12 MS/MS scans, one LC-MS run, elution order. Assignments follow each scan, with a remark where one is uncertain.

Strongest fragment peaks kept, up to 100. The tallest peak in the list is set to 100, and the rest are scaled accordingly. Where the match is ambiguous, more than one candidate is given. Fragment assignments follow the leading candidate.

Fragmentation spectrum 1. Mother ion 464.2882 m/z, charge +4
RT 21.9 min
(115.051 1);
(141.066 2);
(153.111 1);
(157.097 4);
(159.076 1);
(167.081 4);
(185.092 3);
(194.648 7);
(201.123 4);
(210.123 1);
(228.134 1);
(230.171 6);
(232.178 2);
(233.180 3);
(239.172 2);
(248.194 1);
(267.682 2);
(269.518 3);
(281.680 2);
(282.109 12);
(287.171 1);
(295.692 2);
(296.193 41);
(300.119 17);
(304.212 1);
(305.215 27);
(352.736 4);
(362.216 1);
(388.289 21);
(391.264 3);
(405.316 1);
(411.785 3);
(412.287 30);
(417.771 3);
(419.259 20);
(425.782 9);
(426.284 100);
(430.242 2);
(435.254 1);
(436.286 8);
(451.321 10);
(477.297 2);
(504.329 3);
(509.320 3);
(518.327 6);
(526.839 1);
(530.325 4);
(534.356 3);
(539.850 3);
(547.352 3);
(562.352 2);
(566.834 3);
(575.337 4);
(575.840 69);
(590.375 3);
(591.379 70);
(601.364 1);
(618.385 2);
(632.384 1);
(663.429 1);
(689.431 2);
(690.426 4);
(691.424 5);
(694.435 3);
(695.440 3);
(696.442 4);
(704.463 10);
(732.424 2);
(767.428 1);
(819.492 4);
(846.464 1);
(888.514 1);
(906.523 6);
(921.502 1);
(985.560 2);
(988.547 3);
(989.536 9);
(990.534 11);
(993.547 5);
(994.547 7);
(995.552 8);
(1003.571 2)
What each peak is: 451.32 y1, 534.36 y2, 267.68 y2^2+, 591.38 y3, 296.19 y3^2+, 704.46 y4, 352.74 y4^2+, 819.49 y5, 906.52 y6, 1003.57 y7, 419.26 b1, 426.28 b2^2+, 518.33 b4^2+, 575.84 b5^2+, 632.38 b6^2+, 888.51 y6-18, 985.56 y7-18, 417.77 b2-17^2+, 509.32 b4-18^2+, 566.83 b5-18^2+, 391.26 a1, 141.07 int(GT[Dehydrated]), 157.10 int(PS-28), 167.08 int(PS-18), 185.09 int(PS), 282.11 int(PSD-18), 300.12 int(PSD), 732.42 int(K[TMTpro]PSD), 305.22 whole tag
Match: [TMTpro]-NK[TMTpro]PSDLGT[Dehydrated]K[TMTpro] (90%)
Modified residues: a TMTpro tag on the N-terminus, a TMTpro tag on K2, dehydration on T8 and a TMTpro tag on K9

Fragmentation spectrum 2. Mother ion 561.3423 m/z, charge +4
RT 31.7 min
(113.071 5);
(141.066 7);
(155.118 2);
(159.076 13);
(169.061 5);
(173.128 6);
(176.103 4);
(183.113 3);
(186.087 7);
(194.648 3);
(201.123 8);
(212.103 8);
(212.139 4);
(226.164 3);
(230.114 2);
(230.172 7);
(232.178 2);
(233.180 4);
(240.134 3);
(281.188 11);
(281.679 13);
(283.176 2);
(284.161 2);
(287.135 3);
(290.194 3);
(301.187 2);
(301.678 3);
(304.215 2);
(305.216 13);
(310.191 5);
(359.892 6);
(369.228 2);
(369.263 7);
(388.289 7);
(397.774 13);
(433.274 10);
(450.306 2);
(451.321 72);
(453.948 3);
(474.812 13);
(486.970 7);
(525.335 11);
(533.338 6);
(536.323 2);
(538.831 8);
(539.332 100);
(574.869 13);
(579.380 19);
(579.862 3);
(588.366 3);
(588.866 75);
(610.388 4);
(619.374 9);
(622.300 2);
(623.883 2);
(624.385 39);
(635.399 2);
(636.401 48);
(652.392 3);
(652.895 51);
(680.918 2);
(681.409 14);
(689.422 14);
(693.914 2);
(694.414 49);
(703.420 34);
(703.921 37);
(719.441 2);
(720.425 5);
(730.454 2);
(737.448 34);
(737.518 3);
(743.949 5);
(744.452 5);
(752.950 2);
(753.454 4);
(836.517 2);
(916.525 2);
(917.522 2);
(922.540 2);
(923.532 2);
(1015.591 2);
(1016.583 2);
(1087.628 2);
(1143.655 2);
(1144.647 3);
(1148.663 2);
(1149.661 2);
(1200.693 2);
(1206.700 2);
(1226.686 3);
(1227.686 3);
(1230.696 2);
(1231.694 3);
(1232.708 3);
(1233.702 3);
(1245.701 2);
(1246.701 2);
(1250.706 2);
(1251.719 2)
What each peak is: 451.32 y1, 226.16 y1^2+, 579.38 y2, 290.19 y2^2+, 636.40 y3, 737.45 y4, 369.23 y4^2+, 836.52 y5, 737.52 b1, 369.26 b1^2+, 397.77 b2^2+, 474.81 b4^2+, 539.33 b5^2+, 588.87 b6^2+, 624.39 b7^2+, 652.90 b8^2+, 703.42 b9^2+, 752.95 b10^2+, 281.68 y2-17^2+, 619.37 y3-17, 310.19 y3-17^2+, 719.44 y4-18, 720.43 y4-17, 579.86 b6-18^2+, 694.41 b9-18^2+, 743.95 b10-18^2+, 141.07 int(GT-18), 159.08 int(GT), 173.13 int(TV-28), 183.11 int(TV-18), 186.09 int(GQ), 201.12 int(TV), 212.10 int(GPG), 230.11 int(AGT), 287.14 int(TGQ), 305.22 whole tag, 703.92 b9^2+ M+1, 744.45 b10-18^2+ M+1, 753.45 b10^2+ M+1
Match: [TMTpro]-K[TMTpro]GPGEVAGTVTGQK[TMTpro] via the M+1 peak (99%)
Modified residues: a TMTpro tag on the N-terminus, a TMTpro tag on K1 and a TMTpro tag on K14

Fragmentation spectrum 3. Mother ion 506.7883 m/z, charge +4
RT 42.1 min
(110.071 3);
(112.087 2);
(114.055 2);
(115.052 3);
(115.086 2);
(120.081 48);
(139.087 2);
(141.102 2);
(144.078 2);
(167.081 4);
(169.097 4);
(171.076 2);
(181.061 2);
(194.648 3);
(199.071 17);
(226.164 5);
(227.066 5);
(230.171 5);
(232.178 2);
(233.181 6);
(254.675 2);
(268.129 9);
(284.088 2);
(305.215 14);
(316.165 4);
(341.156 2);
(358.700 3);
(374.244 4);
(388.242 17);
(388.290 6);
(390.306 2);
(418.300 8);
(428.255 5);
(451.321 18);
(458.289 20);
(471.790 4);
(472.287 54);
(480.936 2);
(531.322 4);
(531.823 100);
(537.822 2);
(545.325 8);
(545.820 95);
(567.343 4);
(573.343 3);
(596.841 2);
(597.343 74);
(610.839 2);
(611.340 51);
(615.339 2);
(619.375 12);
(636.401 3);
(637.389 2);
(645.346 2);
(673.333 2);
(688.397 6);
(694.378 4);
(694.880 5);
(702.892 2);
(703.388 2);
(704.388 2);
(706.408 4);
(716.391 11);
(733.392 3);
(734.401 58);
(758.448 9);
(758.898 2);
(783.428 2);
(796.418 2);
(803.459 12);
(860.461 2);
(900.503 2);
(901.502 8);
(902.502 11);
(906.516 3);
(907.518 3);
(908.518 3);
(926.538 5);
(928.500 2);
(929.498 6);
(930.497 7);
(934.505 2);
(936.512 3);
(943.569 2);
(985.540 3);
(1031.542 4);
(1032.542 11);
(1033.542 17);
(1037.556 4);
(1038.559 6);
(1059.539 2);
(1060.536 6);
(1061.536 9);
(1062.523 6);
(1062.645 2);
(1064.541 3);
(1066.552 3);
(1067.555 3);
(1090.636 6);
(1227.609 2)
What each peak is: 451.32 y1, 226.16 y1^2+, 254.68 y2^2+, 637.39 y3, 706.41 y4, 803.46 y5, 934.51 y6, 703.39 y10^2+, 418.30 b1, 619.38 b3, 388.24 b4^2+, 943.57 b6, 472.29 b6^2+, 1090.64 b7, 545.82 b7^2+, 611.34 b8^2+, 694.38 b10^2+, 758.90 b11^2+, 688.40 y4-18, 1064.54 y7-17, 758.45 b4-17, 428.26 b5-17^2+, 926.54 b6-17, 390.31 a1, 1062.65 a7, 139.09 int(PS[Dehydrated]-28), 141.10 int(PA-28), 167.08 int(PS[Dehydrated]), 169.10 int(PA), 171.08 int(S[Dehydrated]E-28), 181.06 int(S[Dehydrated]E-18), 199.07 int(S[Dehydrated]E), 316.17 int(PAF), 112.09 immonium R-17, 120.08 immonium F, 305.22 whole tag, 694.88 b10^2+ M+1
Match: [TMTpro]-ISNRPAFMPS[Dehydrated]EGK[TMTpro] (80%) or [TMTpro]-LSNRPAFMPSE[Dehydrated]GK[TMTpro] (5%)

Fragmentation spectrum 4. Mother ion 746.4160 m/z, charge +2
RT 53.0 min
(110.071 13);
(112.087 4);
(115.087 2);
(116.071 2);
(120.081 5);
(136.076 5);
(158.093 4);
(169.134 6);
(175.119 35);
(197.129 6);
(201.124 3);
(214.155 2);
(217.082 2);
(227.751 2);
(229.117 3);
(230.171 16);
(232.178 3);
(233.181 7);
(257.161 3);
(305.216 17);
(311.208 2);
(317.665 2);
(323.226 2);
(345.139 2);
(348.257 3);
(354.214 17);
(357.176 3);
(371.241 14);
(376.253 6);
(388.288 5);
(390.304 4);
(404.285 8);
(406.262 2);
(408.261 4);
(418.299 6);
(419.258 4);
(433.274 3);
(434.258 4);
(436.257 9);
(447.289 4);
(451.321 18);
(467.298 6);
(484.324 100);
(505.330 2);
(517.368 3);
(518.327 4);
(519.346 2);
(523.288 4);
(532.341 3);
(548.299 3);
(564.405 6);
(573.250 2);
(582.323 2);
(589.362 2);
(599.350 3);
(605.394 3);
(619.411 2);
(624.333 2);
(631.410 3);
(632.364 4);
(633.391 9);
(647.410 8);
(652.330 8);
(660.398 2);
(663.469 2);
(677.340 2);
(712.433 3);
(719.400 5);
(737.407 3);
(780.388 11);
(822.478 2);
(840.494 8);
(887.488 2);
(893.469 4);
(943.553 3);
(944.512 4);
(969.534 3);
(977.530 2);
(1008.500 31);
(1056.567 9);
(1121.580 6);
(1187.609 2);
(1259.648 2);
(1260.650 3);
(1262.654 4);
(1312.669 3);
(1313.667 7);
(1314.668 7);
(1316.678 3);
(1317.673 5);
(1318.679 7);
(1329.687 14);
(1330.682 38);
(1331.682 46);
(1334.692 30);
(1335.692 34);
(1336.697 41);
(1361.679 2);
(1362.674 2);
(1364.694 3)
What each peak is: 175.12 y1, 371.24 y3, 484.32 y4, 599.35 y5, 712.43 y6, 840.49 y7, 969.53 y8, 1056.57 y9, 436.26 b1, 523.29 b2, 652.33 b3, 780.39 b4, 893.47 b5, 1008.50 b6, 1121.58 b7, 158.09 y1-17, 257.16 y2-17, 354.21 y3-17, 467.30 y4-17, 582.32 y5-17, 822.48 y7-18, 408.26 a1, 624.33 a3, 737.41 p-18^2+, 345.14 int(SEQ), 357.18 int(QLD), 112.09 immonium R-17, 305.22 whole tag
Match: [TMTpro]-MSEQLDLPVR (99%)
Modified residues: a TMTpro tag on the N-terminus | Specificity: one end was not made by the enzyme

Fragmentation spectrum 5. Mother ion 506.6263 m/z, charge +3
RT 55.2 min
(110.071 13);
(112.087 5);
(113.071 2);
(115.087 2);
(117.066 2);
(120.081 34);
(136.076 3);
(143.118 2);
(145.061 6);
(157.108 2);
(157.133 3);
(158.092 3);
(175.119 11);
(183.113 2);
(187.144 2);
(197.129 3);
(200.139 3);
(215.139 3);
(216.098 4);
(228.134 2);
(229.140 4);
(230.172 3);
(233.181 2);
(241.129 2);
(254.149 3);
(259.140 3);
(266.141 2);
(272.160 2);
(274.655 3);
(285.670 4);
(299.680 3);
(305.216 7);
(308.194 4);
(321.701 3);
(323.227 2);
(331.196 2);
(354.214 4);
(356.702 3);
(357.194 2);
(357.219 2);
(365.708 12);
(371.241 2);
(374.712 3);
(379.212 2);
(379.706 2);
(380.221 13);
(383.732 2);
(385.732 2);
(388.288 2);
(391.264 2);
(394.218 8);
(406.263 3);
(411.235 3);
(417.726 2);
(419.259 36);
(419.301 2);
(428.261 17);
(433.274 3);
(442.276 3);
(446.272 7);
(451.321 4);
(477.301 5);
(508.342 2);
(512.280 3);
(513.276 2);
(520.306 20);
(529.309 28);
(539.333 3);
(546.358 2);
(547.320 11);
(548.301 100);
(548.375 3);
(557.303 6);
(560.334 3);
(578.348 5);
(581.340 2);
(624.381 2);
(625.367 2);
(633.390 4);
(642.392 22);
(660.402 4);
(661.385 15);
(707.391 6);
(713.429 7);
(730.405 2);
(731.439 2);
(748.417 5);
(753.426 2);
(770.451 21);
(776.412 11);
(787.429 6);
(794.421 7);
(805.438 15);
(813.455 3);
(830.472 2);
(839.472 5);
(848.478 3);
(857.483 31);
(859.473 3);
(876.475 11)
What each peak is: 175.12 y1, 371.24 y3, 428.26 y4, 529.31 y5, 642.39 y6, 321.70 y6^2+, 713.43 y7, 357.22 y7^2+, 770.45 y8, 385.73 y8^2+, 857.48 y9, 419.26 b1, 548.30 b2, 661.39 b3, 748.42 b4, 805.44 b5, 876.48 b6, 157.11 y1-18, 158.09 y1-17, 241.13 y2-17, 354.21 y3-17, 411.24 y4-17, 512.28 y5-17, 624.38 y6-18, 625.37 y6-17, 753.43 y8-17, 839.47 y9-18, 730.41 b4-18, 787.43 b5-18, 391.26 a1, 520.31 a2, 633.39 a3, 848.48 a6, 117.07 int(SG-28), 145.06 int(SG), 187.14 int(LT-28), 197.13 int(LT[Dehydrated]), 215.14 int(LT), 216.10 int(SGA), 254.15 int(GLT[Dehydrated]), 272.16 int(LTG), 112.09 immonium R-17, 305.22 whole tag
Match: [TMTpro]-NELSGALTGLT[Dehydrated]R (85%)
Modified residues: a TMTpro tag on the N-terminus and dehydration on T11

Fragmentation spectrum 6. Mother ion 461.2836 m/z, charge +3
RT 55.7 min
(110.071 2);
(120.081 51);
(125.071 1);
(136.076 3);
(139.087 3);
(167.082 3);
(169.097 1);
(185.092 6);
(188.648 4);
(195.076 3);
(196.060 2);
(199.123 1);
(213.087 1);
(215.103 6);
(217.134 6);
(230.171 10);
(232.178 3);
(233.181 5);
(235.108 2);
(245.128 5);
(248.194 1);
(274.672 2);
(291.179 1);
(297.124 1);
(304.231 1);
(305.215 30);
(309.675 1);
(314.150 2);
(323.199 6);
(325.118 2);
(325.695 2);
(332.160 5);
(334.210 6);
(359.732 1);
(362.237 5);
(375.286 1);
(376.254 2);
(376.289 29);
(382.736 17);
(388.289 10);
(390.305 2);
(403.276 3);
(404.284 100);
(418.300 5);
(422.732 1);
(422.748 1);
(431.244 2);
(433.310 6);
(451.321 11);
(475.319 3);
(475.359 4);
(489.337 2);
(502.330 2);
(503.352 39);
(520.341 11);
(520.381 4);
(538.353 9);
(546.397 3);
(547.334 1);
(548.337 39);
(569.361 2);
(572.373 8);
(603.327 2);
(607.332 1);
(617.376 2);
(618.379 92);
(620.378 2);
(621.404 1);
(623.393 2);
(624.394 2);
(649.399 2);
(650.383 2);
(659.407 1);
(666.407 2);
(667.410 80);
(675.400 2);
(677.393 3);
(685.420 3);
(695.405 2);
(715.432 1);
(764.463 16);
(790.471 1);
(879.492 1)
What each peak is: 451.32 y1, 520.34 y2, 667.41 y3, 334.21 y3^2+, 764.46 y4, 382.74 y4^2+, 879.49 y5, 404.28 b1, 503.35 b2, 618.38 b3, 715.43 b4, 433.31 y1-18, 502.33 y2-18, 649.40 y3-18, 650.38 y3-17, 325.70 y3-17^2+, 431.24 y5-18^2+, 376.29 a1, 475.36 a2, 185.09 int(DP-28), 213.09 int(DP), 215.10 int(VD), 217.13 int(PF-28), 245.13 int(PF), 314.15 int(PFS[Dehydrated]), 120.08 immonium F, 305.22 whole tag
Match: [TMTpro]-VVDPFS[Dehydrated]K[TMTpro] (85%)
Modified residues: a TMTpro tag on the N-terminus, dehydration on S6 and a TMTpro tag on K7

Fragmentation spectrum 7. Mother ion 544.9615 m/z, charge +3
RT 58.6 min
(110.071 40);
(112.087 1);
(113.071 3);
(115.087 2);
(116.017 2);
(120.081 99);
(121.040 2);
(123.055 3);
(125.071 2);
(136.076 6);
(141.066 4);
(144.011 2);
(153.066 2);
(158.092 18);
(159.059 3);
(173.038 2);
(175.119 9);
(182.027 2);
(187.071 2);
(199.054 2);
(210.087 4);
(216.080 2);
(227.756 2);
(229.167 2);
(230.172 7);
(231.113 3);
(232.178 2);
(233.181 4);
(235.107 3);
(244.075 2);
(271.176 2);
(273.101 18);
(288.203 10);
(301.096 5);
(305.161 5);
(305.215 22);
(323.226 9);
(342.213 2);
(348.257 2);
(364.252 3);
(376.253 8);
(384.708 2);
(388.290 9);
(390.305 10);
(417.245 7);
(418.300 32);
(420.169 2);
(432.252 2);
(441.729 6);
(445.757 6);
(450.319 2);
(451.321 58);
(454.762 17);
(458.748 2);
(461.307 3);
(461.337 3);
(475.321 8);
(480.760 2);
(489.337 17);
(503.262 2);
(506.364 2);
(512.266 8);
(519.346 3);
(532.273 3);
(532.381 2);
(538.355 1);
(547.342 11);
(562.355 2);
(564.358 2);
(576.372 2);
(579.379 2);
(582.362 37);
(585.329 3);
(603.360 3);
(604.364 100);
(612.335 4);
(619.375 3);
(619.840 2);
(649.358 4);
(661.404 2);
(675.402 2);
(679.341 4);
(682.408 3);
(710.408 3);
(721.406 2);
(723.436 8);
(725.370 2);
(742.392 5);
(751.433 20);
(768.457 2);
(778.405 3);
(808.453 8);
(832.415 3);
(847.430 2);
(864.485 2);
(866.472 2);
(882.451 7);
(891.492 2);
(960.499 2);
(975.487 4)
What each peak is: 451.32 y1, 582.36 y2, 742.39 y3, 882.45 y5, 441.73 y5^2+, 418.30 b1, 489.34 b2, 604.36 b3, 751.43 b4, 808.45 b5, 891.49 b6, 725.37 y3-17, 390.31 a1, 461.34 a2, 576.37 a3, 723.44 a4, 113.07 int(GT[Dehydrated]-28), 123.06 int(GT[Dehydrated]-18), 141.07 int(GT[Dehydrated]), 187.07 int(AD), 216.08 int(T[Dehydrated]C[Carbamidomethyl]-28), 244.08 int(T[Dehydrated]C[Carbamidomethyl]), 301.10 int(GT[Dehydrated]C[Carbamidomethyl]), 120.08 immonium F, 305.22 whole tag
Match: [TMTpro]-LADFGT[Dehydrated]C[Carbamidomethyl]MK[TMTpro] (90%)
Modified residues: a TMTpro tag on the N-terminus, dehydration on T6, carbamidomethylation on C7 and a TMTpro tag on K9

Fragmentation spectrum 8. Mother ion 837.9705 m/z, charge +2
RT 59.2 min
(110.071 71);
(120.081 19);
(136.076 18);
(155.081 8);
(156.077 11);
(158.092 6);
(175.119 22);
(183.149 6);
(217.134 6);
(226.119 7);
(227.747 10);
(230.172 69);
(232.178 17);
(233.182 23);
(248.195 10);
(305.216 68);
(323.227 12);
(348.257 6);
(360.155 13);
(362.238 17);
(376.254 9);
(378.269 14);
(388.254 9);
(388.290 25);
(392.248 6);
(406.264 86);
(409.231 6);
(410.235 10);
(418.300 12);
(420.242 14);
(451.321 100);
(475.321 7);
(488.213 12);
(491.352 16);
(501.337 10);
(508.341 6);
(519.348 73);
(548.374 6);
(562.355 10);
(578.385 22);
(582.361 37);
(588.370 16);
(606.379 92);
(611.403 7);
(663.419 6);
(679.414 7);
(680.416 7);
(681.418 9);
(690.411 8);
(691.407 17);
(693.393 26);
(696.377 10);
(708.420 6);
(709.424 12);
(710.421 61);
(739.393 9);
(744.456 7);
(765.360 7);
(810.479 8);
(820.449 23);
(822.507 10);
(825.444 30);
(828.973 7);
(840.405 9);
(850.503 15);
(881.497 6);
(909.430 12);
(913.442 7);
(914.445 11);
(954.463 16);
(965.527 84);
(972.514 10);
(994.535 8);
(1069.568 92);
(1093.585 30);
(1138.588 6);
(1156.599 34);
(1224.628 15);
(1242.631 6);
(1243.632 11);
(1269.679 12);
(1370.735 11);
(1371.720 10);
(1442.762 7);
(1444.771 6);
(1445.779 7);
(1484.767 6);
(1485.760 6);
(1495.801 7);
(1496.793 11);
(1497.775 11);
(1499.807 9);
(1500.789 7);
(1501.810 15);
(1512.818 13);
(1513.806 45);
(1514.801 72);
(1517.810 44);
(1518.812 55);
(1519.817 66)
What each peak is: 451.32 y1, 582.36 y2, 710.42 y3, 825.44 y4, 972.51 y5, 1069.57 y6, 1156.60 y7, 1269.68 y8, 406.26 b1, 519.35 b2, 606.38 b3, 850.50 b5, 965.53 b6, 1093.59 b7, 1224.63 b8, 693.39 y3-17, 1138.59 y7-18, 501.34 b2-18, 588.37 b3-18, 378.27 a1, 491.35 a2, 578.39 a3, 822.51 a5, 828.97 p-18^2+, 360.16 int(PFD), 488.21 int(PFDQ), 120.08 immonium F, 305.22 whole tag
Match: [TMTpro]-TLSPFDQMK[TMTpro] (99%)
Modified residues: a TMTpro tag on the N-terminus and a TMTpro tag on K9 | Specificity: one end was not made by the enzyme

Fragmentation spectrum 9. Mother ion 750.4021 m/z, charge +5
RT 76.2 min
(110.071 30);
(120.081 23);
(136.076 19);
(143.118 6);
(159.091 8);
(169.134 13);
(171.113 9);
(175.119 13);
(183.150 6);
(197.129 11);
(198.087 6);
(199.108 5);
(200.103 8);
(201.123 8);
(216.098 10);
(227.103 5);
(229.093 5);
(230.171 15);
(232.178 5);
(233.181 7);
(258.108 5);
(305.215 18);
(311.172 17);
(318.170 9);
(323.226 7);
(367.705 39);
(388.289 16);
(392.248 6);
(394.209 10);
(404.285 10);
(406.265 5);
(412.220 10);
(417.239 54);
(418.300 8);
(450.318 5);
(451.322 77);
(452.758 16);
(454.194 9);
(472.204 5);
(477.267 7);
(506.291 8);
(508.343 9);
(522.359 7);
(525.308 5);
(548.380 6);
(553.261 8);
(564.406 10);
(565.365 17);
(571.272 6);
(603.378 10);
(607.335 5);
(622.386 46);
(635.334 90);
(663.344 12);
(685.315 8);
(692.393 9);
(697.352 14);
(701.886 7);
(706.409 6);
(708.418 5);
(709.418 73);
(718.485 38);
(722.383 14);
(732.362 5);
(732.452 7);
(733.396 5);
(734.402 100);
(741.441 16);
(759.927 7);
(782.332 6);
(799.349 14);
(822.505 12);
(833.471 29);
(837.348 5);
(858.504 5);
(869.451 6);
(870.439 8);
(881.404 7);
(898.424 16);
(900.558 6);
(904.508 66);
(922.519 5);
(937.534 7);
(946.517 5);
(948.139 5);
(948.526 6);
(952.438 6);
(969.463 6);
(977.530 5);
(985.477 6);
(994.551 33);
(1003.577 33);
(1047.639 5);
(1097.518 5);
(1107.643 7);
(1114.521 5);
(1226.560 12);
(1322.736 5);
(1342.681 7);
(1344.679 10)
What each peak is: 451.32 y1, 565.37 y2, 622.39 y3, 709.42 y4, 822.51 y5, 937.53 y6, 994.55 y7, 1107.64 y8, 1322.74 y10, 759.93 y12^2+, 392.25 b1, 506.29 b2, 635.33 b3, 734.40 b4, 833.47 b5, 904.51 b6, 1003.58 b7, 692.39 y4-17, 977.53 y7-17, 607.34 a3, 706.41 a4, 143.12 int(VA-28), 169.13 int(VP-28), 171.11 int(VA), 197.13 int(VP), 198.09 int(NT-18), 199.11 int(PT), 200.10 int(AQ), 201.12 int(TV), 216.10 int(NT), 227.10 int(EP), 229.09 int(NN), 258.11 int(QE), 311.17 int(PVN), 412.22 int(PVNT), 472.20 int(PTN[Deamidated]GT), 525.31 int(PVNTL), 571.27 int(PTN[Deamidated]GTV), 305.22 whole tag
Match: [TMTpro]-SNEVVAVPTN[Deamidated]GTVNNVAQEPVNTLGDISGNK[TMTpro] via the M+1 peak (65%) or [TMTpro]-SNEVVAVPTNGTVN[Deamidated]NVAQEPVNTLGDISGNK[TMTpro] via the M+1 peak (10%) or [TMTpro]-SNEVVAVPTNGTVNN[Deamidated]VAQEPVNTLGDISGNK[TMTpro] via the M+1 peak (10%)

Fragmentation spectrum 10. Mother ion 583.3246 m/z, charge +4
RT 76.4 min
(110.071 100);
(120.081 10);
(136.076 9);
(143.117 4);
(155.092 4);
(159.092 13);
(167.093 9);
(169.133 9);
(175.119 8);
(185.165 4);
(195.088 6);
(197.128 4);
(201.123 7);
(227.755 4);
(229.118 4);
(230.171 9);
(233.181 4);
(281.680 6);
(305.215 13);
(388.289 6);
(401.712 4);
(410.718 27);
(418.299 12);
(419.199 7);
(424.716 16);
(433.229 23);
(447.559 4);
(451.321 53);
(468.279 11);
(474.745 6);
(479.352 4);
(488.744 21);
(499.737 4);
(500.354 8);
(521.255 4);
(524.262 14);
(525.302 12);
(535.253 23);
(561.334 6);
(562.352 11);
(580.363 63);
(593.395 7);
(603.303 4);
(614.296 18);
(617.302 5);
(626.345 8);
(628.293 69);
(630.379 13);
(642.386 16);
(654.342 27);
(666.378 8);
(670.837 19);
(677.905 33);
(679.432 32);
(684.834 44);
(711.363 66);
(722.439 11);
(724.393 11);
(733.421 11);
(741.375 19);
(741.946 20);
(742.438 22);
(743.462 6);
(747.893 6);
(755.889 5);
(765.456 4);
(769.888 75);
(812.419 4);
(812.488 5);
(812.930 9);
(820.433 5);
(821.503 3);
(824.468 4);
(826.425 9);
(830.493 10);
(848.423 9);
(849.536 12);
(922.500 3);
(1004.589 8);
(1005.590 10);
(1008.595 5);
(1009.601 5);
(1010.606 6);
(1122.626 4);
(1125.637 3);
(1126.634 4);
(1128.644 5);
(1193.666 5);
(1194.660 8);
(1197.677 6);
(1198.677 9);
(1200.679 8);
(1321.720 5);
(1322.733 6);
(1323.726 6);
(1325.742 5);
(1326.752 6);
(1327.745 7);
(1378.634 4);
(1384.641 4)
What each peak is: none
Match: no confident match

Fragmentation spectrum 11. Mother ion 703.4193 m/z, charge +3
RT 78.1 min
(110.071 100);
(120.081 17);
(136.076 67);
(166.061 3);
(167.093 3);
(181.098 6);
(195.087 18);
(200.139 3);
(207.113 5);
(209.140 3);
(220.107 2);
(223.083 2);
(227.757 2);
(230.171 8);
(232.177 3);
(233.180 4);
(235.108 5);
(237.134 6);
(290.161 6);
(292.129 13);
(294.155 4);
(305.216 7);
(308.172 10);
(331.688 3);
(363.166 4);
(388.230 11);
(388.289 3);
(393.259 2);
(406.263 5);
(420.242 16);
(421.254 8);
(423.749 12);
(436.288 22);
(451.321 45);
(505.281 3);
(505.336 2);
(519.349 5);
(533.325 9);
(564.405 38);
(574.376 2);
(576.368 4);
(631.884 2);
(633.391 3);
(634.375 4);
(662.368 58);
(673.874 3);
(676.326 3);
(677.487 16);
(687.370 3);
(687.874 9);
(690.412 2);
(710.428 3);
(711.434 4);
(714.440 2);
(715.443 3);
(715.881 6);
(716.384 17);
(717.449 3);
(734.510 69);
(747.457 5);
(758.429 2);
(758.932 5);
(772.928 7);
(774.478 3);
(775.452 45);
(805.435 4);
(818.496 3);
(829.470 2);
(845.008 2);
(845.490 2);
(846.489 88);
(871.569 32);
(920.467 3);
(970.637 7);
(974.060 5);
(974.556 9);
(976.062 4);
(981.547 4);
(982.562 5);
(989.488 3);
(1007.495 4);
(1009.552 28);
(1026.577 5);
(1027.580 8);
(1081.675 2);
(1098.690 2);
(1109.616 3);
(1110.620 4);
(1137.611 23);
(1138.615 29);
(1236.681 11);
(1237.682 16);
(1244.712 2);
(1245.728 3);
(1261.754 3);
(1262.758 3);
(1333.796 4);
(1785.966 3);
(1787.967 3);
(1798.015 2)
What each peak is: 451.32 y1, 564.41 y2, 677.49 y3, 734.51 y4, 871.57 y5, 436.29 y5^2+, 970.64 y6, 1098.69 y7, 1261.75 y8, 420.24 b1, 533.33 b2, 662.37 b3, 775.45 b4, 846.49 b5, 1009.55 b6, 1137.61 b7, 1236.68 b8, 687.37 b9^2+, 715.88 b10^2+, 1081.68 y7-17, 505.34 a2, 634.38 a3, 747.46 a4, 818.50 a5, 1109.62 a7, 167.09 int(HG-28), 195.09 int(HG), 207.11 int(AY-28), 209.14 int(VH-28), 235.11 int(AY), 237.13 int(VH), 292.13 int(YQ), 294.16 int(VHG), 308.17 int(HGL), 363.17 int(AYQ), 421.25 int(HGLL), 110.07 immonium H, 136.08 immonium Y, 305.22 whole tag, 687.87 b9^2+ M+1, 716.38 b10^2+ M+1, 1110.62 a7 M+1, 1138.62 b7 M+1, 1237.68 b8 M+1, 1262.76 y8 M+1
Match: [TMTpro]-DLELAYQVHGLLK[TMTpro] via the M+1 peak (90%)
Modified residues: a TMTpro tag on the N-terminus and a TMTpro tag on K13

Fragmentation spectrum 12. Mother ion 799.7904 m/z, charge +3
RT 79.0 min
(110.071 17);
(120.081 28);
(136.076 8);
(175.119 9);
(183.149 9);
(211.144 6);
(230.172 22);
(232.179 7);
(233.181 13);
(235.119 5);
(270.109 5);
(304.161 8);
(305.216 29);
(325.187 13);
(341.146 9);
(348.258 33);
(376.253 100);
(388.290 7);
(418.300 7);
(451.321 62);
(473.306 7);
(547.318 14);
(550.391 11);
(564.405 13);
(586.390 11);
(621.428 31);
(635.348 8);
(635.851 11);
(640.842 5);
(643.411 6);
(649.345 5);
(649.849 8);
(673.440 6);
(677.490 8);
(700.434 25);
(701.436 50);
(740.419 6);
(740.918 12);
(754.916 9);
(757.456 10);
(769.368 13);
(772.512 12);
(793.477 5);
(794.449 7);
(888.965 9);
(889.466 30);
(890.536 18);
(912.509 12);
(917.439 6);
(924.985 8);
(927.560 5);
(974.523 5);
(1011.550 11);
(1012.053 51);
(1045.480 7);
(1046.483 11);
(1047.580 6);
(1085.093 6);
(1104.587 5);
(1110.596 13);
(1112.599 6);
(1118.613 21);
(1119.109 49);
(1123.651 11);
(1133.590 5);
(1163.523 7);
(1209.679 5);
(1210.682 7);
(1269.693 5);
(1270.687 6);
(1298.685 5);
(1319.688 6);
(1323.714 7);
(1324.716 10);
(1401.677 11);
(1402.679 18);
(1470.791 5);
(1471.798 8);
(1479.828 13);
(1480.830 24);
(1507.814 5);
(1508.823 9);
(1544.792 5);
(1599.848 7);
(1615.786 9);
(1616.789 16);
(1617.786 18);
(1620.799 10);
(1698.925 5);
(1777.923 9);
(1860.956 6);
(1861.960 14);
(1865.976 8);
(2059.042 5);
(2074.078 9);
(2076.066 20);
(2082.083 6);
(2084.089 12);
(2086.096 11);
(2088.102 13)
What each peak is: none
Match: unidentified

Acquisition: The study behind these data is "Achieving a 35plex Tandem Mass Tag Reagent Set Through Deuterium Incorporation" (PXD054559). Organism(s): Homo sapiens. The study extends TMTpro isobaric tagging to a 35-plex set by adding deuterium-containing reporter variants, normalising non-deuterated and deuterated channels as separate sub-plexes joined by a bridge channel. The approach was applied to compare protein expression between human cell lines and to a cysteine chemoproteomics experiment for compounds binding Pin1 cysteine-113. Conditions of this sample: material: cells. Cleaved with trypsin. These are HCD spectra.